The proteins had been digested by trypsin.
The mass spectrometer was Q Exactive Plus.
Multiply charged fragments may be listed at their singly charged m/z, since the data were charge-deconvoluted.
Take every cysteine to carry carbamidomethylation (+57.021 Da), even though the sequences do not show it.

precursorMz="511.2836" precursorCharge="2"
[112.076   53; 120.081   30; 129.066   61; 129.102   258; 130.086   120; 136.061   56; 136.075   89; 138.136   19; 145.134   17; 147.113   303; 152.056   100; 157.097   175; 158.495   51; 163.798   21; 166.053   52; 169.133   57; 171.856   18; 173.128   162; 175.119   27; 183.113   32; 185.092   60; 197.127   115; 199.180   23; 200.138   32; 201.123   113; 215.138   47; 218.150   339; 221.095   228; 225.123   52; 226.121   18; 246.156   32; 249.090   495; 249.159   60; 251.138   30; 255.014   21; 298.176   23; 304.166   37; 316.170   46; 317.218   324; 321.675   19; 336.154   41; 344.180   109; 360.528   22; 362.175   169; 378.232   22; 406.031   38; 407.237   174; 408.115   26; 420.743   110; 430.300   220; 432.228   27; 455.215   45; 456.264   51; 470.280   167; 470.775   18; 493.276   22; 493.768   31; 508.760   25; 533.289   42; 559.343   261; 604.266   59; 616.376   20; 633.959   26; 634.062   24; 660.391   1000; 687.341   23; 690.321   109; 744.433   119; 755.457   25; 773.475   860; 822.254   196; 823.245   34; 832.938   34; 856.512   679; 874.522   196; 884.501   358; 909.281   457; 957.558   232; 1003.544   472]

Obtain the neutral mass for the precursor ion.
Taking the proton mass 1.00728 off the m/z and then multiplying by 2 gives 1020.553 Da.

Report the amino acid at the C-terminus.
Residue: lysine (K).

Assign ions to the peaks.
| m/z | ion |
|---|---|
| 147.113 | y1 +K |
| 218.150 | y2 +A |
| 317.218 | y3 +V |
| 430.300 | y4 +I |
| 559.343 | y5 +E |
| 660.391 | y6 +T |
| 773.475 | y7 +L |
| 874.522 | y8 +T |
| 249.090 | b2 +M[+15.9949]T |
| 362.175 | b3 +L |
| 129.102 | y1-H2O |
| 130.086 | y1-NH3 |
| 200.138 | y2-H2O |
| 201.123 | y2-NH3 |
| 755.457 | y7-H2O |
| 378.232 | y7-H2O^2 |
| 856.512 | y8-H2O |
| 185.092 | b2-CH4SO |
| 298.176 | b3-CH4SO |
| 687.341 | b6-H2O |
| 221.095 | a2 |
| 197.127 | TL-H2O internal |
| 215.138 | TL internal |
| 344.180 | LTE internal |

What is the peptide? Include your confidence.
M[+15.9949]TLTEIVAK
Estimated probability: 99%

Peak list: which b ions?
b2 and b3.